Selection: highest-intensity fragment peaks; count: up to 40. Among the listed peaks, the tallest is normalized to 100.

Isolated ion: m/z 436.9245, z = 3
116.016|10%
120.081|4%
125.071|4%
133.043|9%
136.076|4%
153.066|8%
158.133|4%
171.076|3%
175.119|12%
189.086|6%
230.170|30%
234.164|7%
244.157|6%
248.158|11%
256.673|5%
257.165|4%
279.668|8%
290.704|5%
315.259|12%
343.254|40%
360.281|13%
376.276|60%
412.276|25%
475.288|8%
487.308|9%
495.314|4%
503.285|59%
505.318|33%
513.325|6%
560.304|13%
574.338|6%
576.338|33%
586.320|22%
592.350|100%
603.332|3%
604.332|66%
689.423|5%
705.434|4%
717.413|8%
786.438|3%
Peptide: [+229.1629]-IC[+57.0215]TLSEK[+229.1629]
Chance of being right: 0.99
Also possible: none
Modified residues: a TMT 6/10/11-plex tag on the N-terminus, carbamidomethylation on C2 and a TMT 6/10/11-plex tag on K7
Chemical formula: C51[13C]8H103N11[15N]2O17S
Calculated monoisotopic mass: 1307.7525 Da
Bond coverage: 6 of 6
Source protein: Albumin (ALB, P02768)
Protein's organism: Homo sapiens
Neutral mass: 1307.752 Da
Residues whose order the peaks leave open: none
Interpreted peaks:
imm(C(cam))	133.04
whole tag	230.17
y2-H2O^2+	244.16
a1	315.26
b1	343.25
y1	376.28
a2	475.29
y2-H2O	487.31
b2	503.29
y2	505.32
y3-H2O	574.34
a3	576.34
b3-H2O	586.32
y3	592.35
b3	604.33
a4	689.42
y4	705.43
b4	717.41
b5-H2O	786.44

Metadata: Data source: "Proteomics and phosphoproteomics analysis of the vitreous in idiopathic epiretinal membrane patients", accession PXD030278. Sample from Homo sapiens. Experimental condition: material: vitreous humor. Digestion of the proteins employed trypsin. The peptide ions were fragmented by HCD; the mass spectrometer was Orbitrap Exploris 480.